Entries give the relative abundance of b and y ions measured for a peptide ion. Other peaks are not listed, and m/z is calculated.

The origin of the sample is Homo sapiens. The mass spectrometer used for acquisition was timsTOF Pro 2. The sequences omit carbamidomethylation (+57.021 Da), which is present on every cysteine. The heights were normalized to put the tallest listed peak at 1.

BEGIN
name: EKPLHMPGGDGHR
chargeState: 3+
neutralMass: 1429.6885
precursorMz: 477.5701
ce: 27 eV
m/z	相対強度	帰属
482.214	1.000	y(9)++
963.421	0.953	y(9)+
348.165	0.944	y(7)++
445.731	0.757	b(8)++
587.283	0.748	y(11)++
826.362	0.570	y(8)+
598.269	0.486	y(6)+
695.322	0.318	y(7)+
605.341	0.308	b(5)+
538.756	0.196	y(10)++
END

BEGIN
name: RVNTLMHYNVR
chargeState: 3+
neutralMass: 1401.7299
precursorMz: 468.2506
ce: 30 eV
m/z	相対強度	帰属
819.393	1.000	y(6)+
715.392	0.877	b(6)+
410.200	0.782	y(6)++
344.680	0.705	y(5)++
370.220	0.673	b(3)+
688.353	0.604	y(5)+
565.282	0.541	b(9)++
584.352	0.491	b(5)+
852.451	0.491	b(7)+
426.729	0.477	b(7)++
551.294	0.391	y(4)+
388.230	0.286	y(3)+
256.177	0.259	b(2)+
471.267	0.236	b(4)+
932.477	0.218	y(7)+
1147.568	0.209	y(9)+
END

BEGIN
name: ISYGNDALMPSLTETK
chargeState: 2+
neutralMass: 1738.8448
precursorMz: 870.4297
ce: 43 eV
m/z	相対強度	帰属
906.460	1.000	y(8)+
721.315	0.896	b(7)+
1319.651	0.823	y(12)+
678.367	0.781	y(6)+
775.420	0.781	y(7)+
1019.544	0.729	y(9)+
478.251	0.719	y(4)+
1376.673	0.615	y(13)+
1090.581	0.521	y(10)+
834.399	0.479	b(8)+
965.440	0.438	b(9)+
1062.492	0.354	b(10)+
591.335	0.292	y(5)+
1205.608	0.250	y(11)+
1539.736	0.094	y(14)+
END

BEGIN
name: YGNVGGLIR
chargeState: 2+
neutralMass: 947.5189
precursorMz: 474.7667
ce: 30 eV
m/z	相対強度	帰属
288.203	1.000	y(2)+
515.330	0.763	y(5)+
401.287	0.684	y(3)+
728.441	0.454	y(7)+
614.398	0.434	y(6)+
785.463	0.421	y(8)+
458.309	0.329	y(4)+
END

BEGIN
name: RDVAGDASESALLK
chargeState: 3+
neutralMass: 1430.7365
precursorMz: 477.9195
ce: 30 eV
m/z	相対強度	帰属
614.289	1.000	b(6)+
1059.470	0.590	b(11)+
660.393	0.537	y(6)+
531.350	0.533	y(5)+
747.425	0.488	y(7)+
373.281	0.475	y(3)+
272.135	0.447	b(2)+
772.358	0.397	b(8)+
444.318	0.389	y(4)+
374.216	0.332	y(7)++
933.489	0.312	y(9)+
343.167	0.303	b(7)++
901.401	0.271	b(9)+
499.262	0.250	b(5)+
442.241	0.246	b(4)+
685.326	0.246	b(7)+
818.462	0.229	y(8)+
990.510	0.209	y(10)+
371.204	0.172	b(3)+
988.433	0.045	b(10)+
END

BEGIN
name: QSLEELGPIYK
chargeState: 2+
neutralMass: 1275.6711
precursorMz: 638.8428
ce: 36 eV
m/z	相対強度	帰属
948.504	1.000	y(8)+
520.313	0.497	y(4)+
577.334	0.438	y(5)+
310.176	0.368	y(2)+
854.425	0.368	b(8)+
690.419	0.362	y(6)+
1148.620	0.313	y(10)+
757.373	0.292	b(7)+
819.461	0.254	y(7)+
1061.588	0.200	y(9)+
967.509	0.151	b(9)+
END

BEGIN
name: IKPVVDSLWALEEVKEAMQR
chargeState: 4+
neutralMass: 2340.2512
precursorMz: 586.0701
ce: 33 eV
m/z	相対強度	帰属
431.234	1.000	y(7)++
560.277	0.928	y(9)++
990.504	0.912	y(8)+
652.337	0.740	y(11)++
505.255	0.690	y(4)+
634.298	0.668	y(5)+
902.949	0.668	y(15)++
852.519	0.641	b(8)+
801.919	0.619	y(13)++
616.819	0.597	y(10)++
745.377	0.580	y(12)++
845.435	0.530	y(14)++
952.483	0.475	y(16)++
381.700	0.442	y(6)++
762.393	0.414	y(6)+
303.178	0.387	y(2)+
1232.630	0.387	y(10)+
861.461	0.381	y(7)+
495.755	0.376	y(8)++
1002.017	0.337	y(17)++
739.435	0.276	b(7)+
1119.546	0.265	y(9)+
1038.598	0.155	b(9)+
652.403	0.144	b(6)+
END

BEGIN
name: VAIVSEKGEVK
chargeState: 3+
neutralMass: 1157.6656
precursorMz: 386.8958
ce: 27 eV
m/z	相対強度	帰属
438.245	1.000	y(8)++
560.340	0.694	y(5)+
776.415	0.685	y(7)+
388.711	0.583	y(7)++
875.483	0.491	y(8)+
689.383	0.463	y(6)+
345.195	0.093	y(6)++
END

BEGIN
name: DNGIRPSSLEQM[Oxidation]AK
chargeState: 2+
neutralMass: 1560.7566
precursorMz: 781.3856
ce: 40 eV
m/z	相対強度	帰属
827.401	1.000	b(8)+
1069.527	0.718	b(10)+
940.485	0.641	b(9)+
1006.487	0.631	y(9)+
556.284	0.563	b(5)+
1344.621	0.524	b(12)+
493.244	0.515	y(4)+
1197.586	0.476	b(11)+
1332.694	0.379	y(12)+
END

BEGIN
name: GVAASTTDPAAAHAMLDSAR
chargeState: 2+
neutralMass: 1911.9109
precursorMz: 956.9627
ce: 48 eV
m/z	相対強度	帰属
971.473	1.000	y(9)+
692.340	0.952	y(6)+
448.215	0.810	y(4)+
871.416	0.791	b(10)+
900.436	0.762	y(8)+
1352.626	0.743	b(15)+
487.251	0.676	b(6)+
1042.510	0.543	y(10)+
333.188	0.533	y(3)+
1113.547	0.495	y(11)+
1685.791	0.486	y(17)+
1150.549	0.476	b(13)+
299.171	0.467	b(4)+
763.377	0.457	y(7)+
1221.586	0.448	b(14)+
703.326	0.438	b(8)+
942.453	0.428	b(11)+
1426.674	0.390	y(14)+
1013.490	0.371	b(12)+
1465.710	0.305	b(16)+
1527.722	0.305	y(15)+
1210.600	0.190	y(12)+
1325.627	0.086	y(13)+
END

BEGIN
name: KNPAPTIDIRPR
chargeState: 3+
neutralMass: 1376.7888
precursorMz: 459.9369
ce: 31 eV
m/z	相対強度	帰属
271.182	1.000	y(4)++
519.806	0.878	y(9)++
475.769	0.847	b(9)++
484.288	0.794	y(8)++
870.516	0.756	y(7)+
428.273	0.733	y(3)+
541.357	0.580	y(4)+
568.333	0.573	y(10)++
1038.605	0.511	y(9)+
967.568	0.496	y(8)+
625.354	0.458	y(11)++
656.384	0.450	y(5)+
769.468	0.443	y(6)+
411.235	0.374	b(4)+
950.531	0.260	b(9)+
END

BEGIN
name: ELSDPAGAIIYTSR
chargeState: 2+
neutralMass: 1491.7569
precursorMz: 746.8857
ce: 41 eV
m/z	相対強度	帰属
639.346	1.000	y(5)+
526.262	0.915	y(4)+
445.193	0.873	b(4)+
613.283	0.766	b(6)+
363.199	0.734	y(3)+
951.526	0.691	y(9)+
823.467	0.670	y(7)+
1250.638	0.660	y(12)+
752.430	0.383	y(6)+
1048.579	0.223	y(10)+
880.489	0.202	y(8)+
END